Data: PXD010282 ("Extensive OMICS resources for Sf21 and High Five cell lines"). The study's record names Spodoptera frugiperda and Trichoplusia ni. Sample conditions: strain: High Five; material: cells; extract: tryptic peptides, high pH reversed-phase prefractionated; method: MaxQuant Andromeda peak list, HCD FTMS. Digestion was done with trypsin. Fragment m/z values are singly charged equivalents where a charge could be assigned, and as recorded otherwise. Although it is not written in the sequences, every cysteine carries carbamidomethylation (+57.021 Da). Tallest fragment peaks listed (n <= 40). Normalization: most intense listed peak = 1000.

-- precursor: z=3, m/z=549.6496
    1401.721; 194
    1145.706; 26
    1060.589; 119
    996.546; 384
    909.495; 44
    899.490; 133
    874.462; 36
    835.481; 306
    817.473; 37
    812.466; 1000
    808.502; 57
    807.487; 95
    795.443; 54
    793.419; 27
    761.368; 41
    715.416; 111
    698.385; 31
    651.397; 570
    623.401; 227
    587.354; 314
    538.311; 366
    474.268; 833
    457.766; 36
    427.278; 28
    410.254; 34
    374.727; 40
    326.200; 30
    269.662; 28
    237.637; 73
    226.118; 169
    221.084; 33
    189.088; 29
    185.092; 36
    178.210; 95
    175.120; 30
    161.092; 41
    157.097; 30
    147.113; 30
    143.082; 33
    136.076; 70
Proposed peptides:
1. GRPVQLPSPQIPTTR, 99%
PTMs: none | Monoisotopic mass: 1645.9264 Da | Precursor error: +0.4 ppm | From protein: Protein argonaute-2-like (LOC113497680, A0A7E5VYF7) | Taxon: Trichoplusia ni | Measured neutral mass: 1645.927 Da
Fragment annotation: {"157.097": "internal PS-CO", "175.120": "y1", "185.092": "internal PS", "226.118": "internal PQ", "237.637": "y4++", "269.662": "b5++", "326.200": "b6++", "374.727": "b7++", "410.254": "b4", "457.766": "b9-H2O++", "474.268": "y4", "538.311": "b5", "587.354": "y5", "623.401": "a6", "651.397": "b6", "698.385": "y6-NH3", "715.416": "y6", "795.443": "y7-NH3", "807.487": "a8", "812.466": "y7", "817.473": "b8-H2O", "835.481": "b8", "899.490": "y8", "996.546": "y9", "1060.589": "b10"}